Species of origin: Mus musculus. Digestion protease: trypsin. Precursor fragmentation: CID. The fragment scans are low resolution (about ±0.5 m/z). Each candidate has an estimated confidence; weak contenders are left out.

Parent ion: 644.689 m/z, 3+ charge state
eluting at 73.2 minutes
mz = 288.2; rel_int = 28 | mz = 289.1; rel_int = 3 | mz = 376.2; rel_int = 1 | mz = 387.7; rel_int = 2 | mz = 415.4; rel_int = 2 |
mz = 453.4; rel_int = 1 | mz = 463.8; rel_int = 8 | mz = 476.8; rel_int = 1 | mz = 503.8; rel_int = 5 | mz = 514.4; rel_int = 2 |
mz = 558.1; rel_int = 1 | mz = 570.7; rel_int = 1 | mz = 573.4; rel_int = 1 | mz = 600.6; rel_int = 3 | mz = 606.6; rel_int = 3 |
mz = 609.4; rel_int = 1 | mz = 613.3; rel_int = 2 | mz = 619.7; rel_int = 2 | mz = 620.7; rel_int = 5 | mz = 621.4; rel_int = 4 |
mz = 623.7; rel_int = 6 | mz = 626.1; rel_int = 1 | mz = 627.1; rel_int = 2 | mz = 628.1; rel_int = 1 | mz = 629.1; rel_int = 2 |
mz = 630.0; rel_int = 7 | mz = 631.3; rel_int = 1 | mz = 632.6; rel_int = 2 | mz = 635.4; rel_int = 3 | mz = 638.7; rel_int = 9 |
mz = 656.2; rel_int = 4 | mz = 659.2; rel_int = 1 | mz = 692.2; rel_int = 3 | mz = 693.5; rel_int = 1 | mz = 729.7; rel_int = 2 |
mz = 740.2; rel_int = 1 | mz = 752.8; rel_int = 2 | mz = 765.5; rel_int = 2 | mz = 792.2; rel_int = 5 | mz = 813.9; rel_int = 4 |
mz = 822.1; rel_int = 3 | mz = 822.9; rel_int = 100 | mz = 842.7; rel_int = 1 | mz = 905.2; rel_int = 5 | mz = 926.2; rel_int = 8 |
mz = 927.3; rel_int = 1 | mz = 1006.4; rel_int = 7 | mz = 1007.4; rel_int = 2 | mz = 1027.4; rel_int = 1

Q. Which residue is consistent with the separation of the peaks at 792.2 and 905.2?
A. Delta = 113.0; match: leucine or isoleucine (L/I) (residue mass 113.1).

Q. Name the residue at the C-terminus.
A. Arginine, i.e. R.

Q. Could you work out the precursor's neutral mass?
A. 1931.045 Da, i.e. (m/z − 1.00728) × 3.

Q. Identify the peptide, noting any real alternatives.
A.
1. [TMT6plex]-NTISFITPHAFADLR (confidence 99%)

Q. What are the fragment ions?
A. 288.2 y2; 692.2 y6; 415.4 y7(2+); 926.2 y8; 463.8 y8(2+); 514.4 y9(2+); 792.2 b5; 905.2 b6; 1006.4 b7; 503.8 b7(2+); 620.7 b9(2+); 656.2 b10(2+); 765.5 b12(2+); 822.9 b13(2+); 813.9 b13-H2O(2+); 638.7 precursor-H2O(3+); 927.3 y8 isotope; 1007.4 b7 isotope

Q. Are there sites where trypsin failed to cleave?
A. Zero missed sites.

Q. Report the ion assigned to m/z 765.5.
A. The peak at m/z 765.5 is assigned to b12(2+), which represents the first 12 residues (NTISFITPHAFA), charge 2+.

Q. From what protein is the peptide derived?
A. Leucine-rich repeat and fibronectin type-III domain-containing protein 5 (Lrfn5, Q8BXA0), residues 85 to 99.